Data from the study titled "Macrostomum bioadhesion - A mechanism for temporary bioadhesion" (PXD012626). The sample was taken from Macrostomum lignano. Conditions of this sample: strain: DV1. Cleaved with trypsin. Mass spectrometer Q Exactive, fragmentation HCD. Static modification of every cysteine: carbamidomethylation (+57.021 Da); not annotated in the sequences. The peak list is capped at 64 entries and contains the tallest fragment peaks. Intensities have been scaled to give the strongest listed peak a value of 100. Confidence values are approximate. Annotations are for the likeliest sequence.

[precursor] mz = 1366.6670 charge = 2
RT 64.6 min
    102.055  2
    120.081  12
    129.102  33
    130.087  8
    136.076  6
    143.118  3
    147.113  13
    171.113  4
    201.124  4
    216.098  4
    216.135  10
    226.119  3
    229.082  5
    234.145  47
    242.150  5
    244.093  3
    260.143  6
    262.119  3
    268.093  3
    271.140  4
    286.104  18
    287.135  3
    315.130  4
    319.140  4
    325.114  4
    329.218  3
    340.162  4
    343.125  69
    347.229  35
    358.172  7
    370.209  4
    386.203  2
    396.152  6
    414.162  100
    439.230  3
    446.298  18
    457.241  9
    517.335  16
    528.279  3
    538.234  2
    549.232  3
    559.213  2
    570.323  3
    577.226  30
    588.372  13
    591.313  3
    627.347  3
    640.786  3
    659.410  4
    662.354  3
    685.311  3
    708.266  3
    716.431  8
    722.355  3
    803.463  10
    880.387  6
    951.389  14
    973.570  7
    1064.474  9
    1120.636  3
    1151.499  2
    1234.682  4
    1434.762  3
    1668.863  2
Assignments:
- 102.055: imm. E
- 120.081: imm. F
- 129.102: y1-H2O
- 130.087: y1-NH3
- 136.076: imm. Y
- 143.118: internal-GL-CO
- 147.113: y1
- 171.113: internal-GL
- 201.124: internal-LS
- 216.098: internal-SGA
- 216.135: y2-H2O
- 229.082: b2
- 234.145: y2
- 242.150: internal-AAV
- 244.093: internal-EN
- 260.143: internal-MK
- 262.119: internal-NF
- 268.093: b3-H2O
- 271.140: internal-GAAA
- 286.104: b3
- 287.135: internal-SGAA
- 315.130: a4
- 319.140: internal-NFG
- 325.114: b4-H2O
- 329.218: y3-H2O
- 343.125: b4
- 347.229: y3
- 396.152: b5-H2O
- 414.162: b5
- 446.298: y4
- 517.335: y5
- 538.234: internal-YMKD
- 549.232: a6
- 559.213: b6-H2O
- 577.226: b6
- 588.372: y6
- 659.410: y7
- 685.311: b13^2+
- 708.266: b7
- 716.431: y8
- 803.463: y9
- 880.387: b16^2+
- 951.389: b9
- 973.570: y11
- 1064.474: b10
- 1120.636: y12
- 1151.499: b11
- 1234.682: y13
- 1434.762: y15
- 1668.863: y17
Potential peptides:
* (+42.01)-GEGGAYMKDLSFAENFGLSGAAAVISK	99%
PTMs: acetylation on the N-terminus; Molecular formula: C121H186N30O40S; Theoretical neutral mass: 2731.3163 Da; Precursor mass error: +1.1 ppm; Intensity explained: 91%; Species: Macrostomum lignano; Precursor neutral mass: 2731.319 Da